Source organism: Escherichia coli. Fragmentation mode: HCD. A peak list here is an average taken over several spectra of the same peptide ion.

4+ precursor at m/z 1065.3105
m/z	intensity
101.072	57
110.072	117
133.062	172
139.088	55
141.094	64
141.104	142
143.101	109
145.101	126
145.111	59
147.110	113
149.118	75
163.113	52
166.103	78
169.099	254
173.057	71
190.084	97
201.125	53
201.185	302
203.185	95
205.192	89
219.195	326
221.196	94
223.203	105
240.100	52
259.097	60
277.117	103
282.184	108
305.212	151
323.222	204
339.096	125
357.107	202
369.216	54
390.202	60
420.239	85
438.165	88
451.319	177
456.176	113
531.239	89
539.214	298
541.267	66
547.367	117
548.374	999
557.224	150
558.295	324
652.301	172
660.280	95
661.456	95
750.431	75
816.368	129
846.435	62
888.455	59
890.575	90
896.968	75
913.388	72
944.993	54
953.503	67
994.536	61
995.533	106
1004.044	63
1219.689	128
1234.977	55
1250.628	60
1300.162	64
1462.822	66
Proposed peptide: (itraq8)-Q(pyro)QPGHEGVTQQTLTLTFNSSGVLTNIDNK(itraq8)PALSGN
How sure: fairly confident
Monoisotopic mass: 4257.2127 Da; Matched intensity: 23%; Protein's organism: Escherichia coli
Marked peaks: y1 = 133.062, y2 = 190.084, y3 = 277.117, y4 = 390.202, y6 = 558.295, b13(2+) = 846.435, b14(2+) = 896.968, b15(2+) = 953.503, b16(2+) = 1004.044, y2-NH3 = 173.057, y6-NH3 = 541.267, b14-NH3(2+) = 888.455, b15-NH3(2+) = 944.993, b16-NH3(2+) = 995.533, internal-PAL = 282.184, internal-PALS = 369.216, immonium Q = 101.072, immonium H = 110.072, intact tag = 305.212